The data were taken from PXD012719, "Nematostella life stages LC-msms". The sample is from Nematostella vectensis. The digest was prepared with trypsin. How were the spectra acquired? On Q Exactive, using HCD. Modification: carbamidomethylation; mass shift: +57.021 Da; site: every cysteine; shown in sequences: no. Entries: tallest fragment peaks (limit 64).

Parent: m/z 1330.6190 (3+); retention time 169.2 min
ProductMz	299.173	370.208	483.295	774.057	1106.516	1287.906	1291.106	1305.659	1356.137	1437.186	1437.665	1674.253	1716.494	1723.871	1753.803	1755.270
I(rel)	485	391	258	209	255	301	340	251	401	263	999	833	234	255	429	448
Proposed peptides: {"ALNALCN[Deamidated]DLMYELSDALDAFEADKNVGCIVLTGCGR": 0.20, "ALNALCNDLMYELSDALDAFEADKN[Deamidated]VGCIVLTGCGR": 0.15}
The fragments leave the site open.
Measured neutral mass: 3988.835 Da
Identified fragments (top candidate):
- y30++, 1674.253
- b3, 299.173
- b4, 370.208
- y24++, 1291.106
- y26++, 1437.186
- b5, 483.295
- y12, 1305.659